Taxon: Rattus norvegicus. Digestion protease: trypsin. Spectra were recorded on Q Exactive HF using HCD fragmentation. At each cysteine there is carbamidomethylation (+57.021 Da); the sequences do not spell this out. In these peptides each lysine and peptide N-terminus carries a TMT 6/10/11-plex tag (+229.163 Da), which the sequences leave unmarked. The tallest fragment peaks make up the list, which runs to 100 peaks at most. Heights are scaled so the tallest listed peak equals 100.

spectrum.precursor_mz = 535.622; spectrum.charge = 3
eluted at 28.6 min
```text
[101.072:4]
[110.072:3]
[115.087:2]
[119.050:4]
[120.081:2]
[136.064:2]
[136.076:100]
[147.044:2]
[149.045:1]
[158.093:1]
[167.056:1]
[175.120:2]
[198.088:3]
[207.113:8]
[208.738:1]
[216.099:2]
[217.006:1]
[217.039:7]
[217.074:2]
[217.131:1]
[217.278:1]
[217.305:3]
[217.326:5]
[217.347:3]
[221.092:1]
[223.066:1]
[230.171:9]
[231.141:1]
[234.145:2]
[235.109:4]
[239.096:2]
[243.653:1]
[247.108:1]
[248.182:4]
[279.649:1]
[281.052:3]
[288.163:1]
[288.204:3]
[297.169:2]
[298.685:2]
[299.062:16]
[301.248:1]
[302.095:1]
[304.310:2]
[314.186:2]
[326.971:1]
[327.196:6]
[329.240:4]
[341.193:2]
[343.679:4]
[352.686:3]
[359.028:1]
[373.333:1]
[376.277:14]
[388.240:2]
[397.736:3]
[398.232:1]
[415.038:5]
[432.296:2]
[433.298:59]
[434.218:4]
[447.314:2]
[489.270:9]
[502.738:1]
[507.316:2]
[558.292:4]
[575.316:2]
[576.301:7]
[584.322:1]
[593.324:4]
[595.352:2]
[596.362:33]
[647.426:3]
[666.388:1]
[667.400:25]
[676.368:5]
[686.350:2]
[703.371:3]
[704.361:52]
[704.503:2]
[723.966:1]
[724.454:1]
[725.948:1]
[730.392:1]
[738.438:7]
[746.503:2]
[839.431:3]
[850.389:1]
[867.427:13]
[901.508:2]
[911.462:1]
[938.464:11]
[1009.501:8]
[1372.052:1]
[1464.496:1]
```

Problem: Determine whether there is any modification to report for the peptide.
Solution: None to report.

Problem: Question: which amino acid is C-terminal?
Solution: K, lysine.

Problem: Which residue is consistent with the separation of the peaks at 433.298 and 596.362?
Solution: The distance between the peaks is 163.064, which fits the residue mass of tyrosine (Y), 163.063.

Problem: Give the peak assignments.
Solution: {"101.07": "imm Q", "136.08": "imm Y", "198.09": "SQ-18 internal", "207.11": "YA-28 internal", "216.10": "SQ internal", "221.09": "YG internal", "230.17": "whole tag", "235.11": "YA internal", "298.69": "y3^2", "301.25": "a1", "329.24": "b1", "376.28": "y1", "433.30": "y2", "489.27": "b2", "558.29": "b3-18", "576.30": "b3", "596.36": "y3", "667.40": "y4", "676.37": "a4", "686.35": "b4-18", "704.36": "b4", "738.44": "y5", "839.43": "a5", "867.43": "b5", "901.51": "y6", "938.46": "b6", "1009.50": "b7"}

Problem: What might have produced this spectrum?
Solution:
#1 VCSQYAAYGK [99%]